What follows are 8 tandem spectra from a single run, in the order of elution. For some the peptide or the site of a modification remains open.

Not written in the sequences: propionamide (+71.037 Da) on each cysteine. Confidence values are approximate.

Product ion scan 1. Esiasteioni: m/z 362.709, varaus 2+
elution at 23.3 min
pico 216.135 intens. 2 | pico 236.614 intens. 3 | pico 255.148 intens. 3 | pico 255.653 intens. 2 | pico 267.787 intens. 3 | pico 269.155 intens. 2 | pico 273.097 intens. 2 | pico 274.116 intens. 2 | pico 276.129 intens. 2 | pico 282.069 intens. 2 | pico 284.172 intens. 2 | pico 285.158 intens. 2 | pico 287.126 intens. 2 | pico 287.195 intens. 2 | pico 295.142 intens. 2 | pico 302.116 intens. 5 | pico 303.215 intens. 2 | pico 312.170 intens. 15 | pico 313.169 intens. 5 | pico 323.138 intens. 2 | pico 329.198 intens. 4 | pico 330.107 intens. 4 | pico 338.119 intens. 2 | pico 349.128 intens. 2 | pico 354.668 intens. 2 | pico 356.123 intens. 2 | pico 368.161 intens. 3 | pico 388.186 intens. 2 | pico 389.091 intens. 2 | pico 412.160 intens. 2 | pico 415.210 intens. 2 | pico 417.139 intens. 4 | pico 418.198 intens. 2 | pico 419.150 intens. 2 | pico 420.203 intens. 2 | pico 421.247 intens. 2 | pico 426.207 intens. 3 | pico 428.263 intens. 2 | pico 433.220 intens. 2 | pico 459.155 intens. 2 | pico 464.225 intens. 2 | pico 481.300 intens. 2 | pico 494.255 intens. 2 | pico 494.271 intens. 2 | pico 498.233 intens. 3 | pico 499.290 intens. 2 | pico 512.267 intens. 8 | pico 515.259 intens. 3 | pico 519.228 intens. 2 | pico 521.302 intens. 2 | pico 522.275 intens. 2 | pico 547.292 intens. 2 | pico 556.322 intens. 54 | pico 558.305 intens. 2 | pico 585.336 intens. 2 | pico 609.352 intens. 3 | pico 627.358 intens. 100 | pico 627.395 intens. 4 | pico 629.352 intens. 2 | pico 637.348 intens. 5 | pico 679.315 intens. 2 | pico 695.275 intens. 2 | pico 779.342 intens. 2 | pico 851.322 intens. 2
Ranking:
1. PAGAVGPR, 98%
Elemental formula: C31H53N11O9 | Monoisotopic mass: 723.4028 Da | Taxon: Homo sapiens | Peptide ends: one end was not made by the enzyme | Order not shown by the fragments: G3-A4, G6-R8
Fragment annotation:
627.358	y7
556.322	y6
312.170	y3-NH3
329.198	y3
255.148	y2-NH3
428.263	y4
285.158	internal-GAVG

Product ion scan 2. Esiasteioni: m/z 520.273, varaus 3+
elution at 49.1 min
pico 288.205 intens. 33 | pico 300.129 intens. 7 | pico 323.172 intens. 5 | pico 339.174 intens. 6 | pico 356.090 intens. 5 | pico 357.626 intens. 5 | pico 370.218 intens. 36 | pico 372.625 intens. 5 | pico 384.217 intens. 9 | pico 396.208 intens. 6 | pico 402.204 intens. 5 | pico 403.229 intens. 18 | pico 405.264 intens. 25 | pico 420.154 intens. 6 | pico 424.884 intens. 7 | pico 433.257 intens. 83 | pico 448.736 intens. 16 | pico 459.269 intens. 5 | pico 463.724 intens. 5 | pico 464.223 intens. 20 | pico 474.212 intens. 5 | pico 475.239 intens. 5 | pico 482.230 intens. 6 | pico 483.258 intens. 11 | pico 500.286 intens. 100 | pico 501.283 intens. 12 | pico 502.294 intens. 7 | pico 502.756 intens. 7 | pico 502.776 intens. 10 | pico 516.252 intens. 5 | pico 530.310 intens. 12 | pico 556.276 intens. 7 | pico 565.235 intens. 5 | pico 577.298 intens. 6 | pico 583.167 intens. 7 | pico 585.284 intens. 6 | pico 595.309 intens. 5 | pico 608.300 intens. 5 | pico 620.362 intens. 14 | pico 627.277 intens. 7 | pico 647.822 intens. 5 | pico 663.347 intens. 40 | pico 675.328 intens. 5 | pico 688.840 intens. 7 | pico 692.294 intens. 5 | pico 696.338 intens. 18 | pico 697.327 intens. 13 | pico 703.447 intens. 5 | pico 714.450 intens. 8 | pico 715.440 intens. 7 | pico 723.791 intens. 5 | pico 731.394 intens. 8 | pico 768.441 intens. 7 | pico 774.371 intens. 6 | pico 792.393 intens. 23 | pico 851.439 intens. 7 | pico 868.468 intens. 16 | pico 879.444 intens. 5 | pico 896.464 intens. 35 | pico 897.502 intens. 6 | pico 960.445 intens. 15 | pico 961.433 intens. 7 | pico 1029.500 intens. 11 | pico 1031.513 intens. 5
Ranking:
1. RLYPPS[Dehydrated]AEYPDLR, 85%
2. other, 15%
Elemental formula: C72H107N19O20 | Monoisotopic mass: 1557.7940 Da | Taxon: Homo sapiens | Order not shown by the fragments: R1-Y3, P5-A7, L12-R13
Fragment annotation:
500.286	y4
433.257	b3
663.347	y5
896.464	b8
288.205	y2
405.264	a3
792.393	y6
403.229	y3
868.468	a8
448.736	b8²⁺
530.310	b4
1029.500	y9
483.258	y4-NH3
384.217	b7²⁺
627.277	internal-PPS[Dehydrated]AEY
774.371	y6-H2O
323.172	y5-H2O²⁺
879.444	b8-NH3

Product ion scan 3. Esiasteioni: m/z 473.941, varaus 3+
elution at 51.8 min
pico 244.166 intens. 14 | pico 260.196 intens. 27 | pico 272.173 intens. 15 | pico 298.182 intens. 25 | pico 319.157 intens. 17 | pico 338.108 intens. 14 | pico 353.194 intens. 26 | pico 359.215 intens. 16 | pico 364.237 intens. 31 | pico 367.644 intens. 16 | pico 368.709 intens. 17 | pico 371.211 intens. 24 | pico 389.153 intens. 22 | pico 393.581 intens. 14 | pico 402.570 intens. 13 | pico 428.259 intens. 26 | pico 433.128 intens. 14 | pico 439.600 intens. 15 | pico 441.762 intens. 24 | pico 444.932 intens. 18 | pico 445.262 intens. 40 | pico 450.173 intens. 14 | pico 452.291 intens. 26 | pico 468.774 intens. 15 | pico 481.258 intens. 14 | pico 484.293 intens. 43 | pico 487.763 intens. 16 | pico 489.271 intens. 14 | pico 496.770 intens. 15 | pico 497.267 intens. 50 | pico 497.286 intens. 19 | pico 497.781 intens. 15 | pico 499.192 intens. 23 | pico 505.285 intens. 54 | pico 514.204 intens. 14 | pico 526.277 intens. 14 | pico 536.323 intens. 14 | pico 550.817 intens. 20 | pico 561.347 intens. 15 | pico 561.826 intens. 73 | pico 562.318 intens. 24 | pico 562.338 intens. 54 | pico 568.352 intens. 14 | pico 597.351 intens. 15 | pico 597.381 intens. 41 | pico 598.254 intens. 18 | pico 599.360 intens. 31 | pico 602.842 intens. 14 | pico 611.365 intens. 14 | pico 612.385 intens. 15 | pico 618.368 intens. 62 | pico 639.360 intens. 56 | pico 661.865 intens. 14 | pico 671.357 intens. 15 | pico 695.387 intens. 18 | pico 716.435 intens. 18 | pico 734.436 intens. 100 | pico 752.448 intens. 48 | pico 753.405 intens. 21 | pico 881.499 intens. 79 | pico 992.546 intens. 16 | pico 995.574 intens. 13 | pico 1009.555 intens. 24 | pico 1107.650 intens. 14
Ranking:
1. SPLIQFHLLHSK, 99%
Elemental formula: C67H106N18O16 | Monoisotopic mass: 1418.8034 Da | Taxon: Homo sapiens | Peptide ends: one end was not made by the enzyme | Order not shown by the fragments: H10-K12
Fragment annotation:
734.436	y6
881.499	y7
561.826	y9²⁺
618.368	y10²⁺
505.285	y8²⁺
484.293	y4
597.381	y5
599.360	internal-PLIQF
364.237	internal-HLL
452.291	internal-PLIQ
353.194	y3-H2O
298.182	b3
371.211	y3
1009.555	y8
444.932	y11³⁺
716.435	y6-H2O
359.215	y6-NH3²⁺
992.546	y8-NH3
496.770	y8-NH3²⁺
468.774	b8²⁺
526.277	internal-IQFH

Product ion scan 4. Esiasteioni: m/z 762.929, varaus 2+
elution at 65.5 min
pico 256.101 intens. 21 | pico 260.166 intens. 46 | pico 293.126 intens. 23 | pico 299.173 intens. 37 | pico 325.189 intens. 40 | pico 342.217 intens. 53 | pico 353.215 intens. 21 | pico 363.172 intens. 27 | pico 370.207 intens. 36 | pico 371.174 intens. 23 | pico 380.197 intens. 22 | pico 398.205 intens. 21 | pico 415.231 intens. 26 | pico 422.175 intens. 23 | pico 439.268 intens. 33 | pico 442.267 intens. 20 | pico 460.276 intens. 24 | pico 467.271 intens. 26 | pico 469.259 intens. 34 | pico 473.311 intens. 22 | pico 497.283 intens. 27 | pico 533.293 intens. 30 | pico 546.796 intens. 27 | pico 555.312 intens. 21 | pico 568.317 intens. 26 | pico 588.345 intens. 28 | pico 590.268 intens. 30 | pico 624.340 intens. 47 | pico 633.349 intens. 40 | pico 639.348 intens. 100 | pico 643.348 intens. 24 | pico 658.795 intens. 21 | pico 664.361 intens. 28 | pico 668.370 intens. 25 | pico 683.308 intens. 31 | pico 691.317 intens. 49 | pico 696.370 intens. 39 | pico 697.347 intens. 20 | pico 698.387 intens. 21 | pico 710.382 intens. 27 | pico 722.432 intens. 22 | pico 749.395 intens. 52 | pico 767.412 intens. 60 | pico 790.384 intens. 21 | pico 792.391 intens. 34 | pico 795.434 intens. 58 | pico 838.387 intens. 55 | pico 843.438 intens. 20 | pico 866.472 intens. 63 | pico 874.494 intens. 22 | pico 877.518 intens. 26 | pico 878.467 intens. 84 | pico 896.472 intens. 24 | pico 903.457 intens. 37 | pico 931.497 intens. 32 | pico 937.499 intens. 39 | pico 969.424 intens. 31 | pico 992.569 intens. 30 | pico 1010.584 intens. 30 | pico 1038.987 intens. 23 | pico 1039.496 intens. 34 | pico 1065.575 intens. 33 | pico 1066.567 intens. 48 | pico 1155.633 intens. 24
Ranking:
1. AGVAAPATQVAQVTLQ, 90%
Elemental formula: C66H113N19O22 | Monoisotopic mass: 1523.8308 Da | Taxon: Homo sapiens | Peptide ends: one end was not made by the enzyme | Order not shown by the fragments: A1-A4, P6-T8, V13-Q16
Fragment annotation:
639.348	b8
866.472	b10
767.412	b9
342.217	a5
749.395	b9-H2O
937.499	b11
299.173	b4
370.207	b5
1065.575	b12
588.345	y5
460.276	y4
1155.633	y11
398.205	internal-PATQ
442.267	y4-H2O

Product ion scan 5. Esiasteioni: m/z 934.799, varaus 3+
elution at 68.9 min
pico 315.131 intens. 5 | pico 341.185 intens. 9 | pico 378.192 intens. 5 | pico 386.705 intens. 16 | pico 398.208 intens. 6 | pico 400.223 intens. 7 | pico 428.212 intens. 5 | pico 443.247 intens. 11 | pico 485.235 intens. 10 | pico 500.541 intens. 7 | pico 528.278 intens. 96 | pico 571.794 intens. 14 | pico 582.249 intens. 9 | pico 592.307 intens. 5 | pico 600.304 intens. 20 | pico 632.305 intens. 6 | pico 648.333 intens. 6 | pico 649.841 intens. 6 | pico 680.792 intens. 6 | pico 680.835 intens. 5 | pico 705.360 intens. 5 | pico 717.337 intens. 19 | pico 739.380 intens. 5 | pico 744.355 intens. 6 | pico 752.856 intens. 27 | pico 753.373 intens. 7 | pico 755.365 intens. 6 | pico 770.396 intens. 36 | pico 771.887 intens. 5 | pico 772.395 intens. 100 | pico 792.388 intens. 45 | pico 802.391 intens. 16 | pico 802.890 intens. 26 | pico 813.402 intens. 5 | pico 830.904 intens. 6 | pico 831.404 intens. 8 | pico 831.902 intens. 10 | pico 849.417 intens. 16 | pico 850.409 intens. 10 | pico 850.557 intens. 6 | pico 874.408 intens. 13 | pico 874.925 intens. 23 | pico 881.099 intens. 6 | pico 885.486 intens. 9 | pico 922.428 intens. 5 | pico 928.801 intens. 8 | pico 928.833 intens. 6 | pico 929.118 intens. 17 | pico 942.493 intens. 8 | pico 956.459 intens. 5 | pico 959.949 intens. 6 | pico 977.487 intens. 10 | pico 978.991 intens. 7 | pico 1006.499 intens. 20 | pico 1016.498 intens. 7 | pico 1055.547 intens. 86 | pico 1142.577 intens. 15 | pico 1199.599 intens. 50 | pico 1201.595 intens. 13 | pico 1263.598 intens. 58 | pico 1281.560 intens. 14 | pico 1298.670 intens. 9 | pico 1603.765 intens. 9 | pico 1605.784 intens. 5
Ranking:
1. GSP[Oxidation]GPP[Oxidation]GPIGPP[Oxidation]GFP[Oxidation]GAVGSP[Oxidation]GLP[Oxidation]GLQGER, 35%
2. other, 65%
Fragment annotation:
772.395	y7
528.278	y10²⁺
1055.547	y10
1263.598	b14
1199.599	y12
792.388	b9
770.396	y16²⁺
600.304	y12²⁺
929.118	precursor-NH3³⁺
849.417	b10
386.705	y7²⁺
1142.577	y11
571.794	y11²⁺
443.247	y8²⁺
977.487	y20²⁺
485.235	internal-P[Oxidation]GAVGS
885.486	y8
1603.765	b18
582.249	b7
341.185	internal-P[Oxidation]GAV
1298.670	y13
942.493	y9
928.801	precursor-H2O³⁺
831.404	b10-H2O
755.365	y7-NH3
649.841	y13²⁺
315.131	b4
378.192	y7-NH3²⁺
705.360	y15-NH3²⁺
428.212	internal-LQGE

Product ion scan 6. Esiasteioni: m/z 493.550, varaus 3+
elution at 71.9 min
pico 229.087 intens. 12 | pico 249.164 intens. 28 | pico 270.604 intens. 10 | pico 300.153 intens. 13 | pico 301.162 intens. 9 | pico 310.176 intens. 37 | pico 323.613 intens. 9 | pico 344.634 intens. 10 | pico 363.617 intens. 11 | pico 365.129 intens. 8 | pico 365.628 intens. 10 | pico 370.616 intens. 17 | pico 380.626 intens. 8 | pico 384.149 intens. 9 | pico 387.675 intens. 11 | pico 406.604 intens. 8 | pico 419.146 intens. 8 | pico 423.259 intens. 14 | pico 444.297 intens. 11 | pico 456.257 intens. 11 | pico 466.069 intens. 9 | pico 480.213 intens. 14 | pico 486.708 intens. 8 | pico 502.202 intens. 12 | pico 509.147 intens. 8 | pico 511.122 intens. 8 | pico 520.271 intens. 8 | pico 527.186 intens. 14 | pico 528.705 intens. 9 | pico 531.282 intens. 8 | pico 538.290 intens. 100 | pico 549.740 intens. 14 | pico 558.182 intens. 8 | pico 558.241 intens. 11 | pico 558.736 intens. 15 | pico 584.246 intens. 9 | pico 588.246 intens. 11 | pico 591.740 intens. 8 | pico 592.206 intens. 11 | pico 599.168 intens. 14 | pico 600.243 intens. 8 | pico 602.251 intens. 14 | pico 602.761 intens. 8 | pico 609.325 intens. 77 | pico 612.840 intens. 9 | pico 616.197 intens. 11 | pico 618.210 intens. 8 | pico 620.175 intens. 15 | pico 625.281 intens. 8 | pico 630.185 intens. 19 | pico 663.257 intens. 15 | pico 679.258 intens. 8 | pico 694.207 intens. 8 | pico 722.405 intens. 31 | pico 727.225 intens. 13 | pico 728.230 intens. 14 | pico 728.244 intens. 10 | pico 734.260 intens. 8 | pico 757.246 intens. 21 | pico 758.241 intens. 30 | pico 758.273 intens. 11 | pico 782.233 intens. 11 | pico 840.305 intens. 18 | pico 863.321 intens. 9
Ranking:
1. YISPDQLADLYK and an iron(III) ion in place of three protons (+52.911 Da), position not fixed by the fragments, 90%
Taxon: Homo sapiens
Fragment annotation:
538.290	y4
609.325	y5
310.176	y2
722.405	y6
249.164	a2
757.246	b6
423.259	y3
558.241	y9²⁺
520.271	y4-H2O

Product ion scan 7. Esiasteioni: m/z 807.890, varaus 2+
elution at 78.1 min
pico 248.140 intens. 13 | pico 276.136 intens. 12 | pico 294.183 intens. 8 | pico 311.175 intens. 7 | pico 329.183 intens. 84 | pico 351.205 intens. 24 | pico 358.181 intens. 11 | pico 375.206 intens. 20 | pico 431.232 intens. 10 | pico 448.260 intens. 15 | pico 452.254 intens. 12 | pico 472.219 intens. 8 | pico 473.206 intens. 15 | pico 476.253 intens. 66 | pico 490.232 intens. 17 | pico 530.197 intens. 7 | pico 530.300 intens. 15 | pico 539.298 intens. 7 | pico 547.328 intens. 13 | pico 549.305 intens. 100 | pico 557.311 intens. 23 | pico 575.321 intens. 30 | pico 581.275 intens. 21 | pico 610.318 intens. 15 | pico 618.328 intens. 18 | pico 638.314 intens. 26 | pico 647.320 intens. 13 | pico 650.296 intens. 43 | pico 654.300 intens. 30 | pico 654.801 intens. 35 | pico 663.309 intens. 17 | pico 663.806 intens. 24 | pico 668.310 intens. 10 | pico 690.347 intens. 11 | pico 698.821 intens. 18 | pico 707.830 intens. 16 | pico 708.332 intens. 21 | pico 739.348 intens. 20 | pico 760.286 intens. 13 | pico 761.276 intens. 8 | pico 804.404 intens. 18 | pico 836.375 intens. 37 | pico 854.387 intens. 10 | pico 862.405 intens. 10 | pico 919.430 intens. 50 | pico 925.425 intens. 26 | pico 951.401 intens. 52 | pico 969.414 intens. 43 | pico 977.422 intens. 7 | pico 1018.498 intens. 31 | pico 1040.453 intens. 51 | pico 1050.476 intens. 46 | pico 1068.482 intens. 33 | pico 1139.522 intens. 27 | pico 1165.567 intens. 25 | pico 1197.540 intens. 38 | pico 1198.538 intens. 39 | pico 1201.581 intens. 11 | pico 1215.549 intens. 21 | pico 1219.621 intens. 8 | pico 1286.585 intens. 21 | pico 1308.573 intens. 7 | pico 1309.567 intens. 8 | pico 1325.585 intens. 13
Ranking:
1. SIQFVDWCP[Oxidation]TGFK, 45%
2. SIQFVDW[Oxidation]CPTGFK, 40%
The doubt is over which residue is modified.
Fragment annotation for the first candidate:
329.183	b3
476.253	b4
1040.453	y8
1050.476	b8
575.321	b5
1139.522	y9
925.425	y7
351.205	y3
557.311	b5-H2O
1286.585	y10
708.332	y11²⁺ 13C
739.348	y6
375.206	internal-QFV
698.821	y11-H2O²⁺
490.232	internal-QFVD
707.830	y11²⁺
448.260	a4
547.328	a5
452.254	y4
690.347	b6
294.183	y2
311.175	b3-H2O

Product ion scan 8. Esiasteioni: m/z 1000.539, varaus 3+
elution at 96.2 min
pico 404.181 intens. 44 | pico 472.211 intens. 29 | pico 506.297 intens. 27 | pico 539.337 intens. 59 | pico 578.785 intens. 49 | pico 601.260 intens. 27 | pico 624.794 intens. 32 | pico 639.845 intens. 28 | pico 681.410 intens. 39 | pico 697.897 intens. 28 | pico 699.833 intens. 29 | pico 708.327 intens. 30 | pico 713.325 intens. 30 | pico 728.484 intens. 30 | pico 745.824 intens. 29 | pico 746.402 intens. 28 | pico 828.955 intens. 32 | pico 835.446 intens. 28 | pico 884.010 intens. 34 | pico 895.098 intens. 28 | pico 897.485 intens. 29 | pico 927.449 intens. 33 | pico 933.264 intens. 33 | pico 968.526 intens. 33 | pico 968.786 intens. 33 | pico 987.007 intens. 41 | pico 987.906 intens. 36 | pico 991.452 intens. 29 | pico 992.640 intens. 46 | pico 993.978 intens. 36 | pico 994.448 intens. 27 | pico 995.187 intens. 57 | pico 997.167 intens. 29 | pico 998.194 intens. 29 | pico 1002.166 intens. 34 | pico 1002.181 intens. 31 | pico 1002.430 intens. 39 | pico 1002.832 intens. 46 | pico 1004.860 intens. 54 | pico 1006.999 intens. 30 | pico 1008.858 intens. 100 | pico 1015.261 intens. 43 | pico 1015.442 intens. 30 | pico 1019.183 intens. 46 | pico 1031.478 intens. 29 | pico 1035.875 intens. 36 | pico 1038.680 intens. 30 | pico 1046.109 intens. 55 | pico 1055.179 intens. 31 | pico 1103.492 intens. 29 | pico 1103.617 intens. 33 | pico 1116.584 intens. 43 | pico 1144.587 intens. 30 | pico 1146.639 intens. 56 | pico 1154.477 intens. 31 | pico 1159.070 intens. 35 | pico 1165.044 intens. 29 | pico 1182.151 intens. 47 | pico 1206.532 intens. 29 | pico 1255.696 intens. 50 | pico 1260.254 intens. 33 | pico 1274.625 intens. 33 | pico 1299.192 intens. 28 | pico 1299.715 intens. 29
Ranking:
1. TATESFASDPILYRPVAVALDTKGPE[Dehydrated]IR, 25%
2. TATESFASDPILYRPVAVALDT[Dehydrated]KGPEIR, 5%
3. other, 70%
The doubt is over which residue is modified.
Fragment annotation for the first candidate:
1146.639	y21²⁺
1255.696	y23²⁺
1182.151	y22²⁺
987.007	b19-NH3²⁺
681.410	y6
884.010	y16²⁺
708.327	b7
472.211	b5-H2O
897.485	y8
1299.192	y24²⁺

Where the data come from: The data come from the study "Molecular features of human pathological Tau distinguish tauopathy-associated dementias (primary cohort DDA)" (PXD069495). Sample origin: Homo sapiens. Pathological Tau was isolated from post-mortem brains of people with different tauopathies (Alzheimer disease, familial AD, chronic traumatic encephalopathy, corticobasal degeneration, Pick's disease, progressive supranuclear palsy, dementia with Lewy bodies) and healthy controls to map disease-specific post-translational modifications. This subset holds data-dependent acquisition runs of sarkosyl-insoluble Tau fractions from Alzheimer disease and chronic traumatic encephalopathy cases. Protease for the digest: trypsin. Tandem mass spectra were obtained on timsTOF Pro.